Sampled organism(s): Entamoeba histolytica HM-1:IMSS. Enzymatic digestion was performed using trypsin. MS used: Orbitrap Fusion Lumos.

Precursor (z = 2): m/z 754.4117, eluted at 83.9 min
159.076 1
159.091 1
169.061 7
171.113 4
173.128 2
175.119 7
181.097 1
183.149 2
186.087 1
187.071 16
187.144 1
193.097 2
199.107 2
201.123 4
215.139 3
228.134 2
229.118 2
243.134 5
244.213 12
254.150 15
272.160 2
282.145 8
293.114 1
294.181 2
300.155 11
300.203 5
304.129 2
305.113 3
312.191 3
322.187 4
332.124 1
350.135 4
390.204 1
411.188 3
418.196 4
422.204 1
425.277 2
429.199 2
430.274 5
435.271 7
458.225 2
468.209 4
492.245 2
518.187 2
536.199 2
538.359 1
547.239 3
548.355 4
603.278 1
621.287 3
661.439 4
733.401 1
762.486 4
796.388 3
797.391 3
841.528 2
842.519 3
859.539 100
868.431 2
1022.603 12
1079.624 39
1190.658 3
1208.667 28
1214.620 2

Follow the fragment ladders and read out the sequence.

Since the precursor at m/z 754.4117 has charge 2+, its neutral mass is 1506.809 Da.

From the C-terminus, the y series, with water plus one proton (19.018) as its origin:
y1 175.119: +156.101 = R
y2 322.187: +147.068 = F
y3 435.271: +113.084 = L/I
y4 548.355: +113.084 = L/I
y5 661.439: +113.084 = L/I
y6 762.486: +101.047 = T
y7 859.539: +97.053 = P
y8 1022.603: +163.064 = Y
y9 1079.624: +57.021 = G
y10 1208.667: +129.043 = E
From the last y ion to the whole peptide (MH+): 299.15 = a gap that fits L/I + W (order open)

b ions in order from the N-terminus, measured from a proton (1.007):
b(n) 187.071: +186.064 = a gap that fits W, or A + D, or E + G (order open)
b(n) 300.155: +113.084 = L/I
b(n) 429.199: +129.044 = E

These steps get as far as <186.064>LEGYPTLLLFR, leaving the gaps open. L stands for leucine or isoleucine, which have the same mass.

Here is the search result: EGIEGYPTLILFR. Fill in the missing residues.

- EG: calculated 186.064, observed 186.064
The peptide's calculated mass is 1506.808 Da.

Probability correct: 0.99
Fragment matches: y1 +R (175.119) | y2 +F (322.187) | y3 +L (435.271) | y4 +I (548.355) | y5 +L (661.439) | y6 +T (762.486) | y7 +P (859.539) | y7(2+) (430.274) | y8 +Y (1022.603) | y9 +G (1079.624) | y10 +E (1208.667) | b2 +EG (187.071) | b3 +I (300.155) | b4 +E (429.199) | y7-H2O (841.528) | y7-NH3 (842.519) | y10-H2O (1190.658) | b2-H2O (169.061) | b3-H2O (282.145) | b4-H2O (411.188) | b5-H2O (468.209) | a2 (159.076) | a3 (272.160) | GI internal (171.113) | PT-H2O internal (181.097) | TL-CO internal (187.144) | PT internal (199.107) | TL internal (215.139) | IE internal (243.134) | PTL-H2O internal (294.181) | PTL internal (312.191) | EGY-H2O internal (332.124) | EGY internal (350.135) | PTLI internal (425.277) | PTLIL internal (538.359)